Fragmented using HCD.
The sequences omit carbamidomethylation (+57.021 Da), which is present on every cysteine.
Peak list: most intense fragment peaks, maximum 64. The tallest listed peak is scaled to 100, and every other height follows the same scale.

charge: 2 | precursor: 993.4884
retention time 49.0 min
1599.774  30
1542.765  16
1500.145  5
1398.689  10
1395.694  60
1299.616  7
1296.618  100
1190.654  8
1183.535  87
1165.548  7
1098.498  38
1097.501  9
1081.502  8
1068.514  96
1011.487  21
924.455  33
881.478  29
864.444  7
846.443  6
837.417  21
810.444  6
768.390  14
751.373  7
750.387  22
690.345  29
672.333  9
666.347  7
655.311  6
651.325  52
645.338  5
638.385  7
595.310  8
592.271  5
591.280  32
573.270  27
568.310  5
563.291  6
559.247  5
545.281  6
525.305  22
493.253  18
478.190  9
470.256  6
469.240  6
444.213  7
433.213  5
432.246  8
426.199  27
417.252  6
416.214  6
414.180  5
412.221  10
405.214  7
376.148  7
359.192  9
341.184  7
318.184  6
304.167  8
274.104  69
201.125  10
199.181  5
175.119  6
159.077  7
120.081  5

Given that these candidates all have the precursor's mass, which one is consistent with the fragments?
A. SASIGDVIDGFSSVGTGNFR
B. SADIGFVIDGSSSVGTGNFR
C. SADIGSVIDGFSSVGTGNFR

Chosen: B (SADIGFVIDGSSSVGTGNFR). Matched b and y ions: 9 for A, 19 for B and 11 for C.

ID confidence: 0.99
Assignments: y1 (175.12) | y4 (493.25) | y6 (651.33) | y7 (750.39) | y8 (837.42) | y9 (924.46) | y10 (1011.49) | y11 (1068.51) | y12 (1183.54) | y12 2+ (592.27) | y13 (1296.62) | y14 (1395.69) | y15 (1542.77) | y16 (1599.77) | b2 (159.08) | b3 (274.10) | b5 (444.21) | b6 (591.28) | b7 (690.35) | b5-H2O (426.20) | b6-H2O (573.27) | b7-H2O (672.33) | a5 (416.21) | int(GFV) (304.17) | int(IGF) (318.18) | int(IGFV) (417.25) | Imm-F (120.08)